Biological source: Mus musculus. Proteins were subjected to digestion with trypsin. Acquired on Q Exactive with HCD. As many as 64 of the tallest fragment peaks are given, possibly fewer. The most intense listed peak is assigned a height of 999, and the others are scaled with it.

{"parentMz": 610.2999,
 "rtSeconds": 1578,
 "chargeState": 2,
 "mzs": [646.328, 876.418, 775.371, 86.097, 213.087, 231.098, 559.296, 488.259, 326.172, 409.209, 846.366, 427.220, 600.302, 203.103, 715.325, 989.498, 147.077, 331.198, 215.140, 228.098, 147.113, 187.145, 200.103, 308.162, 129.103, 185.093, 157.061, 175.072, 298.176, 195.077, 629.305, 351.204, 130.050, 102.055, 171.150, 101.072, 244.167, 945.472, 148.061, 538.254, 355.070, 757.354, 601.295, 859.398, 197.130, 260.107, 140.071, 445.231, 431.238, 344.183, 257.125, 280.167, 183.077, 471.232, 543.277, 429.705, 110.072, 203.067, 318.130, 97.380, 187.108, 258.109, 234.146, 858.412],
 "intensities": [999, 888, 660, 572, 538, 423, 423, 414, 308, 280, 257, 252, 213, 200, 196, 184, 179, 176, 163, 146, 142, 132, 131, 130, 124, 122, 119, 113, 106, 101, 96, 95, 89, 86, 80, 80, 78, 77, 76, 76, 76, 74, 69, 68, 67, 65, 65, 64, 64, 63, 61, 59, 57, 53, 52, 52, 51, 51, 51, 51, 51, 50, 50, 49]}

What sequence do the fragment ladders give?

Charge 2+ and m/z 610.2999 put the neutral mass of the precursor at 1218.585 Da.

y series, C-terminal end first, starting from the mass of water plus a proton (19.018):
y1 147.077: +128.059 = Q
y3 431.238: +284.161 = possibly Q + R (order not shown)
y4 488.259: +57.021 = G
y5 559.296: +71.037 = A
y6 646.328: +87.032 = S
y7 775.371: +129.043 = E
y8 876.418: +101.047 = T
y9 989.498: +113.080 = L/I
Spacing between the final y ion and MH+: 230.09 = possibly E + T, or M + V (order not shown)

b series | from N-terminus | start H+ (1.007):
b2 231.098: +230.091 = possibly E + T, or M + V (order not shown)
b3 344.183: +113.085 = L/I
b4 445.231: +101.048 = T
b 945.472: +500.241 = an unassigned stretch
Final b -> MH+ less water: 256.11 = possibly Q + Q

Between the cleavages of b 945.472 and y 431.238, by the precursor mass: 156.11 = R
Between the cleavages of b 945.472 and y 147.077, by the precursor mass: 128.05 = Q

Result: <gap 230.091>LTESAGRQQ, incomplete where a mass is shown. L stands for leucine or isoleucine, which have the same mass.

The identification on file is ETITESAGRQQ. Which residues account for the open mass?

ET accounts for the 230.091 gap (calc. 230.090).
The peptide's calculated mass is 1218.584 Da.

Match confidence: 0.99
Peak labels: y1+ (147.077); y3+ (431.238); y4+ (488.259); y5+ (559.296); y6+ (646.328); y7+ (775.371); y8+ (876.418); y9+ (989.498); b2+ (231.098); b3+ (344.183); b4+ (445.231); b9+ (945.472); y1-NH3+ (130.050); y2-H2O+ (257.125); y2-NH3+ (258.109); y4-NH3+ (471.232); y6-NH3+ (629.305); y7-H2O+ (757.354); y8-H2O+ (858.412); y8-NH3+ (859.398); y8-H2O++ (429.705); b2-H2O+ (213.087); b3-H2O+ (326.172); b4-H2O+ (427.220); a1+ (102.055); a2+ (203.103); precursor-H2O++ (601.295); int. TI-CO (187.145); int. TI-H2O (197.130); int. TI (215.140); int. TES (318.130); immonium L/I (86.097); immonium Q (101.072)